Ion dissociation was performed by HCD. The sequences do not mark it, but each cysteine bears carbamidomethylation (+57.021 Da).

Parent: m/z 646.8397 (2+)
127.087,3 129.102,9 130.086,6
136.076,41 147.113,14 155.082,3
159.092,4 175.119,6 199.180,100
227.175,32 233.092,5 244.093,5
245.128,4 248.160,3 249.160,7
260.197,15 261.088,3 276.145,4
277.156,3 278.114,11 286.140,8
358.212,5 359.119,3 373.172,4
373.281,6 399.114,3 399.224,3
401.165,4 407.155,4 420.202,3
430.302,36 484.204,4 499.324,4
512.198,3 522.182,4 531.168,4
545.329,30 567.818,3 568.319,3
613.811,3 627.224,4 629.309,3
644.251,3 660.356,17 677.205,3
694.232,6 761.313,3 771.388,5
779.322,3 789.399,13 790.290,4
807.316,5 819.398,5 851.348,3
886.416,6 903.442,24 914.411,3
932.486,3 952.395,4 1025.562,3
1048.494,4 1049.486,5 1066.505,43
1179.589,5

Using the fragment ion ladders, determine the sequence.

Precursor m/z = 646.8397, charge = 2+, neutral mass = 1291.665 Da.

y-ion series, C-terminus onward, starting at 19.018 (water plus a proton):
y1 147.113: +128.095 = K
y2 260.197: +113.084 = L/I
y3 373.281: +113.084 = L/I
y4 430.302: +57.021 = G
y5 545.329: +115.027 = possibly D
y6 660.356: +115.027 = D
y7 789.399: +129.043 = E
y8 903.442: +114.043 = N
y9 1066.505: +163.063 = Y
y10 1179.589: +113.084 = L/I
Between the last y ion and the whole peptide (MH+): 113.08 = L/I

Partial sequence: LLYNED[gap 115.027]GLLK. I and L are not distinguished.

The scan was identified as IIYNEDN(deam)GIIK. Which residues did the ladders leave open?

The gap of 115.027 is N(deam), calculated 115.027.
Total: 1291.666 Da calculated, 1291.665 Da from the precursor.

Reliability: 0.99
Assigned peaks: 147.11 is y1; 260.20 is y2; 373.28 is y3; 430.30 is y4; 545.33 is y5; 660.36 is y6; 789.40 is y7; 903.44 is y8; 1066.51 is y9; 1179.59 is y10; 227.18 is b2; 129.10 is y1-H2O; 130.09 is y1-NH3; 771.39 is y7-H2O; 886.42 is y8-NH3; 1048.49 is y9-H2O; 1049.49 is y9-NH3; 199.18 is a2; 244.09 is int. NE; 249.16 is int. IY-CO; 277.16 is int. IY; 278.11 is int. YN; 286.14 is int. N(deam)GI; 359.12 is int. NED; 399.22 is int. N(deam)GII; 401.17 is int. DN(deam)GI; 407.16 is int. YNE; 522.18 is int. YNED; 136.08 is immonium Y